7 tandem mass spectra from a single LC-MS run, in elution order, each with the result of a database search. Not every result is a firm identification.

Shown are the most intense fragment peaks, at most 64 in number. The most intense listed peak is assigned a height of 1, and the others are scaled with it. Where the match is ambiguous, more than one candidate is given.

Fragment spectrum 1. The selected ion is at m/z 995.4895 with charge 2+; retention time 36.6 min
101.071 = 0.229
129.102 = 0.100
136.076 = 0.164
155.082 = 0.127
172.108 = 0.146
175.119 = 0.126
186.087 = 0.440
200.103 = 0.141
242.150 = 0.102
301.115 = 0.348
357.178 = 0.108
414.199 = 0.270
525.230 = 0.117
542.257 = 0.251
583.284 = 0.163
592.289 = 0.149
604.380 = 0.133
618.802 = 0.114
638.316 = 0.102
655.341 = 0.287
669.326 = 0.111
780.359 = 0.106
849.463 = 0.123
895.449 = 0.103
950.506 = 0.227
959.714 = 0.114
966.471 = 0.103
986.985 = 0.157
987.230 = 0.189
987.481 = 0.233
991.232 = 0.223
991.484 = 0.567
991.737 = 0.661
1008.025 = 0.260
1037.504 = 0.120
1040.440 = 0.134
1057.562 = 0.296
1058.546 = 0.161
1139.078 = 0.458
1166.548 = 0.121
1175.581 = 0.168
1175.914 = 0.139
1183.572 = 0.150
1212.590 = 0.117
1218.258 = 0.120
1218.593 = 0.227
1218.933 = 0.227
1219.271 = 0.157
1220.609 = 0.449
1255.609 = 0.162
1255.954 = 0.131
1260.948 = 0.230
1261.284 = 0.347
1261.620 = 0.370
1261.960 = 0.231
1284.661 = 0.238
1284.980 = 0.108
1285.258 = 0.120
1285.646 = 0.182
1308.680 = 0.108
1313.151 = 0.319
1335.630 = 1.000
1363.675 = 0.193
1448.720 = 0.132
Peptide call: NADIQLPVVEMSVDSAC(+71.04)K, probability 35%
Neutral mass: 1988.964 Da
Matched peaks:
101.071 = 0.229 (immonium Q)
129.102 = 0.100 (y(1)-H2O)
136.076 = 0.164 (n/a)
155.082 = 0.127 (n/a)
172.108 = 0.146 (n/a)
175.119 = 0.126 (n/a)
186.087 = 0.440 (b(2))
200.103 = 0.141 (n/a)
242.150 = 0.102 (n/a)
301.115 = 0.348 (b(3))
357.178 = 0.108 (internal DIQ)
414.199 = 0.270 (b(4))
525.230 = 0.117 (b(5)-NH3)
542.257 = 0.251 (b(5))
583.284 = 0.163 (n/a)
592.289 = 0.149 (n/a)
604.380 = 0.133 (n/a)
618.802 = 0.114 (n/a)
638.316 = 0.102 (b(6)-NH3)
655.341 = 0.287 (b(6))
669.326 = 0.111 (n/a)
780.359 = 0.106 (y(7))
849.463 = 0.123 (n/a)
895.449 = 0.103 (n/a)
950.506 = 0.227 (n/a)
959.714 = 0.114 (n/a)
966.471 = 0.103 (n/a)
986.985 = 0.157 (n/a)
987.230 = 0.189 (n/a)
987.481 = 0.233 (n/a)
991.232 = 0.223 (n/a)
991.484 = 0.567 (n/a)
991.737 = 0.661 (n/a)
1008.025 = 0.260 (n/a)
1037.504 = 0.120 (n/a)
1040.440 = 0.134 (y(9))
1057.562 = 0.296 (n/a)
1058.546 = 0.161 (n/a)
1139.078 = 0.458 (n/a)
1166.548 = 0.121 (n/a)
1175.581 = 0.168 (n/a)
1175.914 = 0.139 (n/a)
1183.572 = 0.150 (n/a)
1212.590 = 0.117 (n/a)
1218.258 = 0.120 (n/a)
1218.593 = 0.227 (n/a)
1218.933 = 0.227 (n/a)
1219.271 = 0.157 (n/a)
1220.609 = 0.449 (n/a)
1255.609 = 0.162 (n/a)
1255.954 = 0.131 (n/a)
1260.948 = 0.230 (n/a)
1261.284 = 0.347 (n/a)
1261.620 = 0.370 (n/a)
1261.960 = 0.231 (n/a)
1284.661 = 0.238 (n/a)
1284.980 = 0.108 (n/a)
1285.258 = 0.120 (n/a)
1285.646 = 0.182 (n/a)
1308.680 = 0.108 (n/a)
1313.151 = 0.319 (n/a)
1335.630 = 1.000 (y(12))
1363.675 = 0.193 (n/a)
1448.720 = 0.132 (y(13))

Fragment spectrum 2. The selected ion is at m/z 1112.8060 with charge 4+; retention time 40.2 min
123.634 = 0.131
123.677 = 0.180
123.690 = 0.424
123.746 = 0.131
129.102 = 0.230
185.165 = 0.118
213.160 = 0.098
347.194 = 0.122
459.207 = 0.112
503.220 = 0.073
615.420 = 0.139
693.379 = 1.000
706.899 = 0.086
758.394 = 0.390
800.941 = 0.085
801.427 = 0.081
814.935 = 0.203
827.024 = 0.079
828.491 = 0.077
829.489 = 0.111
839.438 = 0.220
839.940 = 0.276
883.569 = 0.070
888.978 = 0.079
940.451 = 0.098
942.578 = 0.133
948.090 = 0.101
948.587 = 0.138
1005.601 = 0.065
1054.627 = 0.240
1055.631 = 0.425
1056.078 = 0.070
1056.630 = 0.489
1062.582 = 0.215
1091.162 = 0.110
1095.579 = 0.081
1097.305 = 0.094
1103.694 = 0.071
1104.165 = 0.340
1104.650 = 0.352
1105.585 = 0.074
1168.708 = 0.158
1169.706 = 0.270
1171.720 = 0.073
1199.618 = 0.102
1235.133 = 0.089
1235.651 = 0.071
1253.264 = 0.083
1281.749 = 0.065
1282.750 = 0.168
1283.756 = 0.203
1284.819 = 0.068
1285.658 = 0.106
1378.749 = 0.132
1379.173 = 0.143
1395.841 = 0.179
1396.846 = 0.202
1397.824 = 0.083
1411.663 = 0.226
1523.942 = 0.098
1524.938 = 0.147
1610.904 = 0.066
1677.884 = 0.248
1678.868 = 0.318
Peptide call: VLSFGKPEQSLDDQGNYTATSTMTVVPEFELPEYKGIEVK selected as M+1, probability 50%; alternatively VLSFGKPEQSLDDQGN(+0.98)YTATSTMTVVPEFELPEYKGIEVK, probability 5%
Neutral mass: 4447.195 Da (M+1 peak)
Matched peaks for the first candidate:
123.634 = 0.131 (n/a)
123.677 = 0.180 (n/a)
123.690 = 0.424 (n/a)
123.746 = 0.131 (n/a)
129.102 = 0.230 (y(1)-H2O)
185.165 = 0.118 (a(2))
213.160 = 0.098 (b(2))
347.194 = 0.122 (n/a)
459.207 = 0.112 (n/a)
503.220 = 0.073 (n/a)
615.420 = 0.139 (n/a)
693.379 = 1.000 (n/a)
706.899 = 0.086 (n/a)
758.394 = 0.390 (n/a)
800.941 = 0.085 (n/a)
801.427 = 0.081 (n/a)
814.935 = 0.203 (n/a)
827.024 = 0.079 (n/a)
828.491 = 0.077 (n/a)
829.489 = 0.111 (n/a)
839.438 = 0.220 (y(14)^2)
839.940 = 0.276 (y(14)^2 isotope)
883.569 = 0.070 (n/a)
888.978 = 0.079 (y(15)^2)
940.451 = 0.098 (n/a)
942.578 = 0.133 (n/a)
948.090 = 0.101 (n/a)
948.587 = 0.138 (n/a)
1005.601 = 0.065 (n/a)
1054.627 = 0.240 (n/a)
1055.631 = 0.425 (n/a)
1056.078 = 0.070 (n/a)
1056.630 = 0.489 (n/a)
1062.582 = 0.215 (y(9))
1091.162 = 0.110 (n/a)
1095.579 = 0.081 (n/a)
1097.305 = 0.094 (n/a)
1103.694 = 0.071 (n/a)
1104.165 = 0.340 (n/a)
1104.650 = 0.352 (n/a)
1105.585 = 0.074 (n/a)
1168.708 = 0.158 (n/a)
1169.706 = 0.270 (n/a)
1171.720 = 0.073 (n/a)
1199.618 = 0.102 (n/a)
1235.133 = 0.089 (n/a)
1235.651 = 0.071 (n/a)
1253.264 = 0.083 (n/a)
1281.749 = 0.065 (n/a)
1282.750 = 0.168 (n/a)
1283.756 = 0.203 (n/a)
1284.819 = 0.068 (n/a)
1285.658 = 0.106 (n/a)
1378.749 = 0.132 (n/a)
1379.173 = 0.143 (n/a)
1395.841 = 0.179 (n/a)
1396.846 = 0.202 (n/a)
1397.824 = 0.083 (n/a)
1411.663 = 0.226 (n/a)
1523.942 = 0.098 (n/a)
1524.938 = 0.147 (n/a)
1610.904 = 0.066 (n/a)
1677.884 = 0.248 (y(14))
1678.868 = 0.318 (n/a)

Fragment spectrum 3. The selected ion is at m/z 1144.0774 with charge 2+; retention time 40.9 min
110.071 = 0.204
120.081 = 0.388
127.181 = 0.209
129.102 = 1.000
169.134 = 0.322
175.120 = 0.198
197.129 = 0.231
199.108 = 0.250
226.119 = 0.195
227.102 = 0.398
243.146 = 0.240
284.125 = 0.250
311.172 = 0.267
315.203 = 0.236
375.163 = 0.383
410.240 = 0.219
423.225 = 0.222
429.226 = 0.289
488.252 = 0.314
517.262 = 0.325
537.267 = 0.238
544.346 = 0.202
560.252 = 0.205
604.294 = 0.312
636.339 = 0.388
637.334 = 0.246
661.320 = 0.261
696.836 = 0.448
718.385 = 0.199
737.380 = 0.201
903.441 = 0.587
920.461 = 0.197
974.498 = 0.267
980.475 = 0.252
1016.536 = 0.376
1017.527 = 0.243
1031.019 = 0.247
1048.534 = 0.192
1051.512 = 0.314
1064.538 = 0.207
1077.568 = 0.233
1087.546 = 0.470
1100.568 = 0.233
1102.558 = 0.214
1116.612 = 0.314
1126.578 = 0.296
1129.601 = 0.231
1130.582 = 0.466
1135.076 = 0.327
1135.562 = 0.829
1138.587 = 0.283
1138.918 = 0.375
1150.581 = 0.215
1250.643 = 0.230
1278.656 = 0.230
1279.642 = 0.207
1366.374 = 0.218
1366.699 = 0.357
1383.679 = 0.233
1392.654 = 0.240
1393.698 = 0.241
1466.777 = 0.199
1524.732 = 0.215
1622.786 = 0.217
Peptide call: NKWMAEHM(+15.99)LLLGIESPDGTK selected as M+1, probability 35%; alternatively NKWM(+15.99)AEHMLLLGIESPDGTK selected as M+1, probability 30%
Neutral mass: 2286.140 Da (M+1 peak)
Matched peaks for the first candidate:
110.071 = 0.204 (immonium H)
120.081 = 0.388 (n/a)
127.181 = 0.209 (n/a)
129.102 = 1.000 (y(1)-H2O)
169.134 = 0.322 (n/a)
175.120 = 0.198 (n/a)
197.129 = 0.231 (n/a)
199.108 = 0.250 (n/a)
226.119 = 0.195 (b(2)-NH3)
227.102 = 0.398 (n/a)
243.146 = 0.240 (b(2))
284.125 = 0.250 (n/a)
311.172 = 0.267 (n/a)
315.203 = 0.236 (n/a)
375.163 = 0.383 (n/a)
410.240 = 0.219 (n/a)
423.225 = 0.222 (n/a)
429.226 = 0.289 (b(3))
488.252 = 0.314 (n/a)
517.262 = 0.325 (y(5))
537.267 = 0.238 (n/a)
544.346 = 0.202 (n/a)
560.252 = 0.205 (n/a)
604.294 = 0.312 (y(6))
636.339 = 0.388 (n/a)
637.334 = 0.246 (n/a)
661.320 = 0.261 (n/a)
696.836 = 0.448 (n/a)
718.385 = 0.199 (n/a)
737.380 = 0.201 (n/a)
903.441 = 0.587 (y(9))
920.461 = 0.197 (y(17)-H2O^2)
974.498 = 0.267 (n/a)
980.475 = 0.252 (n/a)
1016.536 = 0.376 (y(10))
1017.527 = 0.243 (n/a)
1031.019 = 0.247 (n/a)
1048.534 = 0.192 (n/a)
1051.512 = 0.314 (n/a)
1064.538 = 0.207 (n/a)
1077.568 = 0.233 (n/a)
1087.546 = 0.470 (n/a)
1100.568 = 0.233 (n/a)
1102.558 = 0.214 (n/a)
1116.612 = 0.314 (n/a)
1126.578 = 0.296 (n/a)
1129.601 = 0.231 (y(11))
1130.582 = 0.466 (n/a)
1135.076 = 0.327 (precursor-NH3^2)
1135.562 = 0.829 (n/a)
1138.587 = 0.283 (n/a)
1138.918 = 0.375 (n/a)
1150.581 = 0.215 (n/a)
1250.643 = 0.230 (n/a)
1278.656 = 0.230 (n/a)
1279.642 = 0.207 (n/a)
1366.374 = 0.218 (n/a)
1366.699 = 0.357 (n/a)
1383.679 = 0.233 (b(11))
1392.654 = 0.240 (n/a)
1393.698 = 0.241 (n/a)
1466.777 = 0.199 (n/a)
1524.732 = 0.215 (n/a)
1622.786 = 0.217 (n/a)

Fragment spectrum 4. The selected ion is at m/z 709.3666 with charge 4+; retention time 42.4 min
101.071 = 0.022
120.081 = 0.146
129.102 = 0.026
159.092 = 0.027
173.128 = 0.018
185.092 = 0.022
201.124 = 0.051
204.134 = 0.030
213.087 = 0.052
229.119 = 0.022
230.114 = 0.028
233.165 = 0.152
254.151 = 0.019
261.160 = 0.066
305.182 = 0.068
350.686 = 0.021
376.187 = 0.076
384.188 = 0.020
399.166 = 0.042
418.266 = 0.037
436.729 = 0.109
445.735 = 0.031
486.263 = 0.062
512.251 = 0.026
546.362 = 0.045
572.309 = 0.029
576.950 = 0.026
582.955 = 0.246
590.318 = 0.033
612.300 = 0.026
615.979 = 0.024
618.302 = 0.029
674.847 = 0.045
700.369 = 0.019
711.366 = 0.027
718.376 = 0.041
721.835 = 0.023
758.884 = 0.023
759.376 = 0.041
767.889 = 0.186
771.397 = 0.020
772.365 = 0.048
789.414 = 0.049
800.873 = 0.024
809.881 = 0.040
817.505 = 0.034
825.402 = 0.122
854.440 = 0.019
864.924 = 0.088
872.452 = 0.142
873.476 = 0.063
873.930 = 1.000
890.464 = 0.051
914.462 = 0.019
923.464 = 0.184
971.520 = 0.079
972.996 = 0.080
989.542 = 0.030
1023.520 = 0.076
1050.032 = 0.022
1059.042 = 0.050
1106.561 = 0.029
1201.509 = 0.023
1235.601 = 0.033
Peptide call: FLDLTQATVVPDWLEC(+71.04)DRDKLTGK, probability 70%
Neutral mass: 2833.437 Da
Matched peaks:
101.071 = 0.022 (immonium Q)
120.081 = 0.146 (immonium F)
129.102 = 0.026 (y(1)-H2O)
159.092 = 0.027 (immonium W)
173.128 = 0.018 (n/a)
185.092 = 0.022 (internal PD-CO)
201.124 = 0.051 (y(4)-NH3^2)
204.134 = 0.030 (y(2))
213.087 = 0.052 (internal PD)
229.119 = 0.022 (internal LD)
230.114 = 0.028 (internal TQ)
233.165 = 0.152 (a(2))
254.151 = 0.019 (n/a)
261.160 = 0.066 (b(2))
305.182 = 0.068 (y(3))
350.686 = 0.021 (n/a)
376.187 = 0.076 (b(3))
384.188 = 0.020 (n/a)
399.166 = 0.042 (internal PDW)
418.266 = 0.037 (y(4))
436.729 = 0.109 (n/a)
445.735 = 0.031 (n/a)
486.263 = 0.062 (n/a)
512.251 = 0.026 (internal PDWL)
546.362 = 0.045 (y(5))
572.309 = 0.029 (b(5)-H2O)
576.950 = 0.026 (n/a)
582.955 = 0.246 (y(14)^3)
590.318 = 0.033 (b(5))
612.300 = 0.026 (n/a)
615.979 = 0.024 (y(15)^3)
618.302 = 0.029 (y(10)^2)
674.847 = 0.045 (y(11)^2)
700.369 = 0.019 (b(6)-H2O)
711.366 = 0.027 (n/a)
718.376 = 0.041 (b(6))
721.835 = 0.023 (n/a)
758.884 = 0.023 (y(12)-H2O^2)
759.376 = 0.041 (y(12)-NH3^2)
767.889 = 0.186 (y(12)^2)
771.397 = 0.020 (b(7)-H2O)
772.365 = 0.048 (n/a)
789.414 = 0.049 (b(7))
800.873 = 0.024 (n/a)
809.881 = 0.040 (n/a)
817.505 = 0.034 (n/a)
825.402 = 0.122 (y(13)^2)
854.440 = 0.019 (n/a)
864.924 = 0.088 (y(14)-H2O^2)
872.452 = 0.142 (b(8)-H2O)
873.476 = 0.063 (n/a)
873.930 = 1.000 (y(14)^2)
890.464 = 0.051 (b(8))
914.462 = 0.019 (y(15)-H2O^2)
923.464 = 0.184 (y(15)^2)
971.520 = 0.079 (b(9)-H2O)
972.996 = 0.080 (y(16)^2)
989.542 = 0.030 (n/a)
1023.520 = 0.076 (y(17)^2)
1050.032 = 0.022 (y(18)-H2O^2)
1059.042 = 0.050 (y(18)^2)
1106.561 = 0.029 (y(9))
1201.509 = 0.023 (n/a)
1235.601 = 0.033 (y(10))

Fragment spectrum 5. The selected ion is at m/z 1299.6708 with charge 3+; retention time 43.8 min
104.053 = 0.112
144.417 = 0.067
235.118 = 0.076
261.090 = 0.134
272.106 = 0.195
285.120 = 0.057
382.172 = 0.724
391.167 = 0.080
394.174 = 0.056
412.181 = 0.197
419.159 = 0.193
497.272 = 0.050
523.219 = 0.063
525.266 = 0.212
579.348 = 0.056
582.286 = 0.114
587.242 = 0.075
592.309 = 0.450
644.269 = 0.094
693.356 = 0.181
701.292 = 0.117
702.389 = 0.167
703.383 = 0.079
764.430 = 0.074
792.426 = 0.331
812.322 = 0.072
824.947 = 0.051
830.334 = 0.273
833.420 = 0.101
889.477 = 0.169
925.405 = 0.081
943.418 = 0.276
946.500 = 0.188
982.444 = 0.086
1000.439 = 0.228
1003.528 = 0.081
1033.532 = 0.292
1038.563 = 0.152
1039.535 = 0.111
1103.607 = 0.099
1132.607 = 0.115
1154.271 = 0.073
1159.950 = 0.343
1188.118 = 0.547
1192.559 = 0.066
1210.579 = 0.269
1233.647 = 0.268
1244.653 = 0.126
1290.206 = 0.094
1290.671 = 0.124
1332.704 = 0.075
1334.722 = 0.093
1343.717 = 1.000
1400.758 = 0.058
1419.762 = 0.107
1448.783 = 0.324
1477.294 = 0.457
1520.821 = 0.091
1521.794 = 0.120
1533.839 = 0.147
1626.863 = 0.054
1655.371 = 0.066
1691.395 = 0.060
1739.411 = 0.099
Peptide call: ASMEPAGGELGPIPTLPSINWEKTSVTVSGPVTPLPHE selected as M+1, probability 99%
Monoisotopic mass: 3894.9714 Da | Matched intensity: 79% | Neutral mass: 3895.991 Da (M+1 peak)
Matched peaks:
104.053 = 0.112 (immonium M)
144.417 = 0.067 (n/a)
235.118 = 0.076 (internal PH)
261.090 = 0.134 (internal ME)
272.106 = 0.195 (b(3)-H2O)
285.120 = 0.057 (y(2))
382.172 = 0.724 (y(3))
391.167 = 0.080 (a(4))
394.174 = 0.056 (n/a)
412.181 = 0.197 (internal PAGGE)
419.159 = 0.193 (b(4))
497.272 = 0.050 (n/a)
523.219 = 0.063 (n/a)
525.266 = 0.212 (internal PAGGEL)
579.348 = 0.056 (n/a)
582.286 = 0.114 (n/a)
587.242 = 0.075 (b(6))
592.309 = 0.450 (y(5))
644.269 = 0.094 (b(7))
693.356 = 0.181 (y(6))
701.292 = 0.117 (b(8))
702.389 = 0.167 (n/a)
703.383 = 0.079 (n/a)
764.430 = 0.074 (n/a)
792.426 = 0.331 (y(7))
812.322 = 0.072 (b(9)-H2O)
824.947 = 0.051 (y(16)^2)
830.334 = 0.273 (b(9))
833.420 = 0.101 (n/a)
889.477 = 0.169 (y(8))
925.405 = 0.081 (b(10)-H2O)
943.418 = 0.276 (b(10))
946.500 = 0.188 (y(9))
982.444 = 0.086 (n/a)
1000.439 = 0.228 (b(11))
1003.528 = 0.081 (n/a)
1033.532 = 0.292 (y(10))
1038.563 = 0.152 (n/a)
1039.535 = 0.111 (y(19)^2)
1103.607 = 0.099 (n/a)
1132.607 = 0.115 (y(11))
1154.271 = 0.073 (n/a)
1159.950 = 0.343 (n/a)
1188.118 = 0.547 (y(22)^2)
1192.559 = 0.066 (b(13)-H2O)
1210.579 = 0.269 (b(13))
1233.647 = 0.268 (y(12))
1244.653 = 0.126 (y(23)^2)
1290.206 = 0.094 (n/a)
1290.671 = 0.124 (n/a)
1332.704 = 0.075 (y(13))
1334.722 = 0.093 (n/a)
1343.717 = 1.000 (y(25)^2)
1400.758 = 0.058 (n/a)
1419.762 = 0.107 (y(14))
1448.783 = 0.324 (y(27)^2)
1477.294 = 0.457 (y(28)^2)
1520.821 = 0.091 (n/a)
1521.794 = 0.120 (n/a)
1533.839 = 0.147 (y(29)^2)
1626.863 = 0.054 (y(31)^2)
1655.371 = 0.066 (y(32)^2)
1691.395 = 0.060 (n/a)
1739.411 = 0.099 (y(34)^2)

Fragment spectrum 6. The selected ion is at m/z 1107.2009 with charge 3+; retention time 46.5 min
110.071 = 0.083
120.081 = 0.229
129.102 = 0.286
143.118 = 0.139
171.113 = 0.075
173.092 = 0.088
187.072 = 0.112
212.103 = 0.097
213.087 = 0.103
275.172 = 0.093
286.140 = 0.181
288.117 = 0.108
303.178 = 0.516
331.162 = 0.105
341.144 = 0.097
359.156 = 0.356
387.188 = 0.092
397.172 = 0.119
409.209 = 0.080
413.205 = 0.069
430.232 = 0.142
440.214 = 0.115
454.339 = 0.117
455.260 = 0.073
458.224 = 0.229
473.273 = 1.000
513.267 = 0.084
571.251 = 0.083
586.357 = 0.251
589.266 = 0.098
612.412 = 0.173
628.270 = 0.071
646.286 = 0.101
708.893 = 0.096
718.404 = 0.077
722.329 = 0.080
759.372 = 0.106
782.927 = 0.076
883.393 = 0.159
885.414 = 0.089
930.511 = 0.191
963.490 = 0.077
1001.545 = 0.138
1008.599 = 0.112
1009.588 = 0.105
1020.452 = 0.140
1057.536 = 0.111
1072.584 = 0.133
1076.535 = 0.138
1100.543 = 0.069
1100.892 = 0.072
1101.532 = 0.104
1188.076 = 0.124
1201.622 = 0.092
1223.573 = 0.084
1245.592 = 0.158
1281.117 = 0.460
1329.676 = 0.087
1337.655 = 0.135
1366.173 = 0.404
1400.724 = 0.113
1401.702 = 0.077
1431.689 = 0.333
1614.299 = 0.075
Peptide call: ATGEVMGIADNFGMAYYKAQEAAGC(+71.04)ILPTAGK, probability 70%
Neutral mass: 3318.581 Da
Matched peaks:
110.071 = 0.083 (n/a)
120.081 = 0.229 (immonium F)
129.102 = 0.286 (y(1)-H2O)
143.118 = 0.139 (internal GI-CO)
171.113 = 0.075 (internal GI)
173.092 = 0.088 (b(2))
187.072 = 0.112 (internal GE)
212.103 = 0.097 (b(3)-H2O)
213.087 = 0.103 (n/a)
275.172 = 0.093 (y(3))
286.140 = 0.181 (internal GEV)
288.117 = 0.108 (internal TGE)
303.178 = 0.516 (n/a)
331.162 = 0.105 (a(4))
341.144 = 0.097 (b(4)-H2O)
359.156 = 0.356 (b(4))
387.188 = 0.092 (internal TGEV)
397.172 = 0.119 (n/a)
409.209 = 0.080 (n/a)
413.205 = 0.069 (n/a)
430.232 = 0.142 (a(5))
440.214 = 0.115 (b(5)-H2O)
454.339 = 0.117 (n/a)
455.260 = 0.073 (y(5)-H2O)
458.224 = 0.229 (b(5))
473.273 = 1.000 (y(5))
513.267 = 0.084 (n/a)
571.251 = 0.083 (b(6)-H2O)
586.357 = 0.251 (y(6))
589.266 = 0.098 (b(6))
612.412 = 0.173 (n/a)
628.270 = 0.071 (b(7)-H2O)
646.286 = 0.101 (b(7))
708.893 = 0.096 (n/a)
718.404 = 0.077 (n/a)
722.329 = 0.080 (n/a)
759.372 = 0.106 (b(8))
782.927 = 0.076 (n/a)
883.393 = 0.159 (n/a)
885.414 = 0.089 (n/a)
930.511 = 0.191 (y(9))
963.490 = 0.077 (y(18)^2)
1001.545 = 0.138 (y(10))
1008.599 = 0.112 (n/a)
1009.588 = 0.105 (n/a)
1020.452 = 0.140 (n/a)
1057.536 = 0.111 (y(20)^2)
1072.584 = 0.133 (y(11))
1076.535 = 0.138 (n/a)
1100.543 = 0.069 (n/a)
1100.892 = 0.072 (n/a)
1101.532 = 0.104 (precursor-NH3^3)
1188.076 = 0.124 (y(22)^2)
1201.622 = 0.092 (y(12))
1223.573 = 0.084 (n/a)
1245.592 = 0.158 (y(23)^2)
1281.117 = 0.460 (y(24)^2)
1329.676 = 0.087 (y(13))
1337.655 = 0.135 (y(25)^2)
1366.173 = 0.404 (y(26)^2)
1400.724 = 0.113 (y(14))
1401.702 = 0.077 (n/a)
1431.689 = 0.333 (y(27)^2)
1614.299 = 0.075 (n/a)

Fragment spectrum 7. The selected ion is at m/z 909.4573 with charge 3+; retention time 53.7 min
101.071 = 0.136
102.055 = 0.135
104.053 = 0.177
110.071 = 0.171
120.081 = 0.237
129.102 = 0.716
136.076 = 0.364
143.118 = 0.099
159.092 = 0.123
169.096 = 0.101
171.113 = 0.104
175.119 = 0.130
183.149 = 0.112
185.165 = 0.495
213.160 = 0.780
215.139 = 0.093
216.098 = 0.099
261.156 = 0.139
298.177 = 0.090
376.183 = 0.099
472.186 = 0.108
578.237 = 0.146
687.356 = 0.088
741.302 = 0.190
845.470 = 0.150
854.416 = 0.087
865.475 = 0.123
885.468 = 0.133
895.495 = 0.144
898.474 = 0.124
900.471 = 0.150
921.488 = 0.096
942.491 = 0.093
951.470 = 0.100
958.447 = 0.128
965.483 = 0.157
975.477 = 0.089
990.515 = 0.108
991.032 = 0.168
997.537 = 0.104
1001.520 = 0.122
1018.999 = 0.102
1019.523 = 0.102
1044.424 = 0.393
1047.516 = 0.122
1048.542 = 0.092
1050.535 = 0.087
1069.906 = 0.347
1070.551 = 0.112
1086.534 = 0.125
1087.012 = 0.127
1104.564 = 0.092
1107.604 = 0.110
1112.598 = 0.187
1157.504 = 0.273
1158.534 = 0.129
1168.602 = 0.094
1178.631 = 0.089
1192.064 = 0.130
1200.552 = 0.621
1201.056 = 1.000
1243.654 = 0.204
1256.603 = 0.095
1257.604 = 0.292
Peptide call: LVIPMNEGPFGKWVISCIYSDDGGK selected as M+1, probability 75%; alternatively LVIPMN(+0.98)EGPFGKWVISCIYSDDGGK, probability 10%
Neutral mass: 2725.350 Da (M+1 peak)
Matched peaks for the first candidate:
101.071 = 0.136 (n/a)
102.055 = 0.135 (immonium E)
104.053 = 0.177 (immonium M)
110.071 = 0.171 (n/a)
120.081 = 0.237 (immonium F)
129.102 = 0.716 (y(1)-H2O)
136.076 = 0.364 (immonium Y)
143.118 = 0.099 (n/a)
159.092 = 0.123 (immonium W)
169.096 = 0.101 (n/a)
171.113 = 0.104 (n/a)
175.119 = 0.130 (n/a)
183.149 = 0.112 (n/a)
185.165 = 0.495 (a(2))
213.160 = 0.780 (b(2))
215.139 = 0.093 (n/a)
216.098 = 0.099 (n/a)
261.156 = 0.139 (y(3))
298.177 = 0.090 (n/a)
376.183 = 0.099 (y(4))
472.186 = 0.108 (internal PMNE)
578.237 = 0.146 (y(6))
687.356 = 0.088 (n/a)
741.302 = 0.190 (y(7))
845.470 = 0.150 (n/a)
854.416 = 0.087 (n/a)
865.475 = 0.123 (n/a)
885.468 = 0.133 (n/a)
895.495 = 0.144 (n/a)
898.474 = 0.124 (n/a)
900.471 = 0.150 (n/a)
921.488 = 0.096 (n/a)
942.491 = 0.093 (n/a)
951.470 = 0.100 (n/a)
958.447 = 0.128 (n/a)
965.483 = 0.157 (n/a)
975.477 = 0.089 (n/a)
990.515 = 0.108 (n/a)
991.032 = 0.168 (n/a)
997.537 = 0.104 (n/a)
1001.520 = 0.122 (n/a)
1018.999 = 0.102 (n/a)
1019.523 = 0.102 (n/a)
1044.424 = 0.393 (y(10))
1047.516 = 0.122 (n/a)
1048.542 = 0.092 (n/a)
1050.535 = 0.087 (n/a)
1069.906 = 0.347 (n/a)
1070.551 = 0.112 (n/a)
1086.534 = 0.125 (n/a)
1087.012 = 0.127 (n/a)
1104.564 = 0.092 (n/a)
1107.604 = 0.110 (n/a)
1112.598 = 0.187 (n/a)
1157.504 = 0.273 (y(11))
1158.534 = 0.129 (n/a)
1168.602 = 0.094 (n/a)
1178.631 = 0.089 (n/a)
1192.064 = 0.130 (n/a)
1200.552 = 0.621 (y(22)^2)
1201.056 = 1.000 (y(22)^2 isotope)
1243.654 = 0.204 (n/a)
1256.603 = 0.095 (y(12))
1257.604 = 0.292 (y(12) isotope)

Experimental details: Taxonomy: Akkermansia muciniphila ATCC BAA-835. Peptides were generated by digestion with trypsin. The instrument in this experiment was Orbitrap Exploris 480; ions were fragmented by HCD.